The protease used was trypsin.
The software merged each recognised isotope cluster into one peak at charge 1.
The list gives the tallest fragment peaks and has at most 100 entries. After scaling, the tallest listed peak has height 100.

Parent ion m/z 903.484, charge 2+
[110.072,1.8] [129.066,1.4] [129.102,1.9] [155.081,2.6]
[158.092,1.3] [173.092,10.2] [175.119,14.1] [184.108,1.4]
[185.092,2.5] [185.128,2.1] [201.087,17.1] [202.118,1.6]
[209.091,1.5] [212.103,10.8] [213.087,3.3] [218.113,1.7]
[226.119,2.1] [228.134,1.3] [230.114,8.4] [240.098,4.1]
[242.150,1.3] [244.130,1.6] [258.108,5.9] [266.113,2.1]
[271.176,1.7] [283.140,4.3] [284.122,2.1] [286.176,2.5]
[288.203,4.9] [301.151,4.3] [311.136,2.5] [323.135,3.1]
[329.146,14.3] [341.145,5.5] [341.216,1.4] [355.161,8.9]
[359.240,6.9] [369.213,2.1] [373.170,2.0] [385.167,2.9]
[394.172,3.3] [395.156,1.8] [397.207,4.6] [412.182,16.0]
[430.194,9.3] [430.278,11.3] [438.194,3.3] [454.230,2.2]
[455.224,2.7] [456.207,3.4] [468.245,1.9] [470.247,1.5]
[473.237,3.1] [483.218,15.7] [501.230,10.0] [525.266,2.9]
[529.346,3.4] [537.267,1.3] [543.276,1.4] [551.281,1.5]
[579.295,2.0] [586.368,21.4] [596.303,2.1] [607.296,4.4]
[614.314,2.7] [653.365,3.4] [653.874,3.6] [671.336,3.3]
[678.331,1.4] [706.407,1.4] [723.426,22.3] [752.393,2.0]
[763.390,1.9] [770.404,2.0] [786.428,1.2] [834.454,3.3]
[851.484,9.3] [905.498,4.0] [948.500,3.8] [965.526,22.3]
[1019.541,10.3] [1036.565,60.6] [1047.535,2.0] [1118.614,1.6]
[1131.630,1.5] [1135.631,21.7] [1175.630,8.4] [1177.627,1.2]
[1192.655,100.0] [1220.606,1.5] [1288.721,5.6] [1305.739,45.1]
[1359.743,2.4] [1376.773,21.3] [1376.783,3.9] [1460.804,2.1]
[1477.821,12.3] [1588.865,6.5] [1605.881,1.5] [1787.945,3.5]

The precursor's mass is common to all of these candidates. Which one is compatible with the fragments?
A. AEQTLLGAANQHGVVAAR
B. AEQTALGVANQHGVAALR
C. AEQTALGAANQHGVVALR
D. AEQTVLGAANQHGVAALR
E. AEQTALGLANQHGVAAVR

Selected: B, AEQTALGVANQHGVAALR. Matched b and y ions by option: 8 for A, 24 for B, 16 for C, 18 for D and 14 for E.

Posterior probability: 99%
What each peak is: 175.119 = y1; 288.203 = y2; 359.240 = y3; 430.278 = y4; 529.346 = y5; 586.368 = y6; 723.426 = y7; 851.484 = y8; 965.526 = y9; 1036.565 = y10; 1135.631 = y11; 1192.655 = y12; 1305.739 = y13; 1376.773 = y14; 1477.821 = y15; 1605.881 = y16; 201.087 = b2; 329.146 = b3; 430.194 = b4; 501.230 = b5; 614.314 = b6; 671.336 = b7; 770.404 = b8; 1220.606 = b12; 158.092 = y1-NH3; 271.176 = y2-NH3; 834.454 = y8-NH3; 948.500 = y9-NH3; 1019.541 = y10-NH3; 1118.614 = y11-NH3; 1175.630 = y12-NH3; 1288.721 = y13-NH3; 1359.743 = y14-NH3; 1460.804 = y15-NH3; 1588.865 = y16-NH3; 311.136 = b3-H2O; 412.182 = b4-H2O; 483.218 = b5-H2O; 596.303 = b6-H2O; 752.393 = b8-H2O; 173.092 = a2; 301.151 = a3; 473.237 = a5; 185.128 = int(AL); 202.118 = int(QT-CO); 212.103 = int(QT-H2O); 228.134 = int(GVA); 230.114 = int(QT); 240.098 = int(EQ-H2O); 242.150 = int(ALG); 258.108 = int(EQ); 286.176 = int(TAL); 341.216 = int(ALGV); 110.072 = Imm-H